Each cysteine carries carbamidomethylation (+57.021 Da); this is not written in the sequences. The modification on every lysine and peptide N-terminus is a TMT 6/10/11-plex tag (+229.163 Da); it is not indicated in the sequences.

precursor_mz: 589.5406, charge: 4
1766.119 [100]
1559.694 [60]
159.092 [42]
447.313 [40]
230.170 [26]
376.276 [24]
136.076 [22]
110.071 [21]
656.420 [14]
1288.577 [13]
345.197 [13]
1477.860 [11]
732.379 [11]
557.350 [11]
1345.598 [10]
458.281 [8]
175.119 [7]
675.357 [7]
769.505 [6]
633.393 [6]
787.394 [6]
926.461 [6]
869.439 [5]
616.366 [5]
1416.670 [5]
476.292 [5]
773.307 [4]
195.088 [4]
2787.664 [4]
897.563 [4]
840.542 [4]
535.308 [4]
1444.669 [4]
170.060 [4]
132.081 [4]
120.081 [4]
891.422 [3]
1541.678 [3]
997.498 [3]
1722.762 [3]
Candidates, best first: {"GTFHDDRDDGVDYWAK": 0.99}
Modified residues: only the fixed ones
Calculated monoisotopic mass: 2354.1333 Da
Precursor error: -0.0 ppm
Matched intensity: 55%
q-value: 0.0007
Source protein: Isoform 3 of Bcl-2-associated transcription factor 1 (BCLAF1, Q9NYF8-3)
Residues: 795-810
Annotation: Imm-H 110.07 | Imm-F 120.08 | Imm-Y 136.08 | Imm-W 159.09 | tag ion 230.17 | y1 376.28 | y2 447.31 | b3 535.31 | y3-NH3 616.37 | y3 633.39 | b5 787.39 | b9 1288.58 | b10 1345.60 | a11 1416.67 | b11 1444.67 | b12-H2O 1541.68 | b12 1559.69 | b13 1722.76

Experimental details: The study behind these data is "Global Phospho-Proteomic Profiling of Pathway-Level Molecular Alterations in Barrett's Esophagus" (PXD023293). The material is from Homo sapiens. Conditions of this sample: material: esophageal biopsy; multiplexed: Barrett's esophagus, paired adjacent normal and non-Barrett's control biopsies. Proteolytic enzyme: trypsin. The instrument in this experiment was Q Exactive HF-X. Note that fragments of known charge are reported as if singly charged.